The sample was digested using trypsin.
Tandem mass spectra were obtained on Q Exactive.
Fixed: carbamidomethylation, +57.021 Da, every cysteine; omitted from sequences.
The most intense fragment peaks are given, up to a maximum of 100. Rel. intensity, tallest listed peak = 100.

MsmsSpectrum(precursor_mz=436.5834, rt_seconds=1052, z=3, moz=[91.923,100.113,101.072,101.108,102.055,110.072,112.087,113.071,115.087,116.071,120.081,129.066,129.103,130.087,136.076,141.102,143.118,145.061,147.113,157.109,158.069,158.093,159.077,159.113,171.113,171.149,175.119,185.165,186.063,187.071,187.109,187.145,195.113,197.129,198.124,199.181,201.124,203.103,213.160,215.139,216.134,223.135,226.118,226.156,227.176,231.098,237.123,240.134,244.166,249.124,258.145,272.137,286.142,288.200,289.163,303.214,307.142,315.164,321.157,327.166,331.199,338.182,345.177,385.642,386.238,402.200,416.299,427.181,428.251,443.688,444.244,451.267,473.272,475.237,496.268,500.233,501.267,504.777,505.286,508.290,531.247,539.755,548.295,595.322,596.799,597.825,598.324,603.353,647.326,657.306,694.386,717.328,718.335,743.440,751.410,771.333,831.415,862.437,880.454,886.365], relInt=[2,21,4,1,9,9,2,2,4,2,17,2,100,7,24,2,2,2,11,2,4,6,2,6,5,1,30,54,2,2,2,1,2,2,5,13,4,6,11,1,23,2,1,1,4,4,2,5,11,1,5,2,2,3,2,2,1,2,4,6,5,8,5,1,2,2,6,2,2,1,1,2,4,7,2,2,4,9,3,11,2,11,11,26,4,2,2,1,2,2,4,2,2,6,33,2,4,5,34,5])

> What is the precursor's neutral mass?
1306.728 Da, obtained as 3 × (m/z − 1.00728).

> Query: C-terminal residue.
R, arginine.

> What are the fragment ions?
m/z 101.108: K immonium
m/z 102.055: E immonium
m/z 112.087: R-17 immonium
m/z 136.076: Y immonium
m/z 157.109: y1-18
m/z 158.093: y1-17
m/z 175.119: y1
m/z 185.165: a2
m/z 213.160: b2
m/z 240.134: internal SGL-18
m/z 258.145: internal SGL
m/z 286.142: internal EGV
m/z 315.164: internal KEG
m/z 321.157: y2-17
m/z 327.166: internal SKE-18
m/z 338.182: y2
m/z 345.177: internal SKE
m/z 402.200: internal SKEG
m/z 444.244: internal VSKE
m/z 451.267: y3
m/z 496.268: y9-17^2
m/z 504.777: y9^2
m/z 508.290: y4
m/z 548.295: y10^2
m/z 595.322: y5
m/z 597.825: y11^2
m/z 598.324: y11^2 isotope
m/z 694.386: y6
m/z 751.410: y7
m/z 862.437: y8-18
m/z 880.454: y8

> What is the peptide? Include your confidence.
IVSKEGVSGLYR
Certainty: 99%